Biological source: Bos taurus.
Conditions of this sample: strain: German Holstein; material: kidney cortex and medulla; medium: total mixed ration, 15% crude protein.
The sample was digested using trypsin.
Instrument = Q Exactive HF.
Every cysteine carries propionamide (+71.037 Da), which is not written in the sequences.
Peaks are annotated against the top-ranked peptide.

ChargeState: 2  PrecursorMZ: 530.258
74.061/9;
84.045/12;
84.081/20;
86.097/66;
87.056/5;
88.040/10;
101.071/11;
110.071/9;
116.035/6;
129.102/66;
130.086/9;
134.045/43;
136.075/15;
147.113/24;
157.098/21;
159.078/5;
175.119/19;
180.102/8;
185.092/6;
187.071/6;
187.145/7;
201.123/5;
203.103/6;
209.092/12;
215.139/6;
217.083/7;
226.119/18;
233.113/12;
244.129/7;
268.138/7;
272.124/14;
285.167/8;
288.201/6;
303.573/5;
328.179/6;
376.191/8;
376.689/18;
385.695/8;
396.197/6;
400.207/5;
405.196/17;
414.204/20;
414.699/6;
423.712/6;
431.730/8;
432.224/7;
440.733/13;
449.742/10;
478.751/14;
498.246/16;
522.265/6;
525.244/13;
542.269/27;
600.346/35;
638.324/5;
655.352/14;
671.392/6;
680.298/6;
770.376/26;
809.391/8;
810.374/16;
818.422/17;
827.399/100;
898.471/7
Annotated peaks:
84.045: immonium E-H2O
86.097: immonium L/I
88.040: immonium D
101.071: a1
116.035: y1-H2O
129.102: internal-GV-CO
134.045: y1
157.098: internal-GV
233.113: y2
268.138: b2-NH3
272.124: y3-H2O
285.167: b2
328.179: b5++
376.689: b6-H2O++
385.695: b6++
396.197: b3-NH3
405.196: b7-H2O++
414.204: b7++
525.244: b4-NH3
542.269: b4
638.324: b5-NH3
655.352: b5
770.376: b6
809.391: b7-H2O
810.374: b7-NH3
827.399: b7
Top hit: QRQELDGVD
Conf.: 99%
Mods: none; Calculated monoisotopic mass: 1058.4993 Da; Share of listed intensity explained: 59%